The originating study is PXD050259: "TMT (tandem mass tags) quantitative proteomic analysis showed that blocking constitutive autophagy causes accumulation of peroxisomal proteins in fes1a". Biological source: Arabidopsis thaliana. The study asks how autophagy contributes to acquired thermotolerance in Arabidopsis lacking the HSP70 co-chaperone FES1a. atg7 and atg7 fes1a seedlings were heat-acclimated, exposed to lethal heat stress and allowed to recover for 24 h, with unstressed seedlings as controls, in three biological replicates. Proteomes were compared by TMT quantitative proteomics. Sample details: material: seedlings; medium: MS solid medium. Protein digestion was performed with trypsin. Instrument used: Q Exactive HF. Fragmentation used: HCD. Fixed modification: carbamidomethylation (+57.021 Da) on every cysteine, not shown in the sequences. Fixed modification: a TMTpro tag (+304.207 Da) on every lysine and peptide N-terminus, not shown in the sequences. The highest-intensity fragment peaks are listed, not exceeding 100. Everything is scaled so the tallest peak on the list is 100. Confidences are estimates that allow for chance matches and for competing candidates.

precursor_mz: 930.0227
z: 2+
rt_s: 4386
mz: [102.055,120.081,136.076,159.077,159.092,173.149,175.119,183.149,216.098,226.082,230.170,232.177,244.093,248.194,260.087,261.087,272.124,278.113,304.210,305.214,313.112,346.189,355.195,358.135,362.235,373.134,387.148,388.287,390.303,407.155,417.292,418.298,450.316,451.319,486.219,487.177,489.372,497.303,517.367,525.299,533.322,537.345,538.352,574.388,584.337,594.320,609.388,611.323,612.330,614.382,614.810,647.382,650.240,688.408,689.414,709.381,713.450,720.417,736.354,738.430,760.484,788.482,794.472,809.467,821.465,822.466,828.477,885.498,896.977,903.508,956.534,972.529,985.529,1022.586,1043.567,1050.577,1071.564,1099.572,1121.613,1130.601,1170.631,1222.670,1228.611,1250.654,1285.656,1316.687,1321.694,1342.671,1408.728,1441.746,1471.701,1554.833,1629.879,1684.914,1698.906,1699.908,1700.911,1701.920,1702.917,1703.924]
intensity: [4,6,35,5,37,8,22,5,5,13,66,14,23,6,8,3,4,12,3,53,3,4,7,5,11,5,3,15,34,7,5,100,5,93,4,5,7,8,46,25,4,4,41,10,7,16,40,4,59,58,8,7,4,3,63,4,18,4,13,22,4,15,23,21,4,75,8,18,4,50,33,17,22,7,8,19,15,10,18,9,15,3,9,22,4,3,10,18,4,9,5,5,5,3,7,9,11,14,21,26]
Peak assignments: 102.055 (immonium E), 120.081 (immonium F), 159.077 (internal AS), 272.124 (internal VGD), 305.214 (cleaved tag), 387.148 (internal GDVD), 390.303 (a1+), 418.298 (b1+), 451.319 (y1+), 489.372 (a2+), 517.367 (b2+), 538.352 (y2+), 574.388 (b3+), 609.388 (y3+), 689.414 (b4+), 720.417 (y4-H2O+), 738.430 (y4+), 760.484 (a5+), 788.482 (b5+), 809.467 (y5+), 885.498 (b6-H2O+), 903.508 (b6+), 956.534 (y6+), 1022.586 (a7+), 1050.577 (b7+), 1071.564 (y7+), 1121.613 (b8+), 1170.631 (y8+), 1250.654 (b9+), 1285.656 (y9+), 1321.694 (b10+), 1342.671 (y10+), 1408.728 (b11+), 1441.746 (y11+)
Potential peptides: {"LVGDVDFAEASK": "99%"}
Calculated mass: 1858.0333 Da; Intensity explained: 48%; Observed mass: 1858.031 Da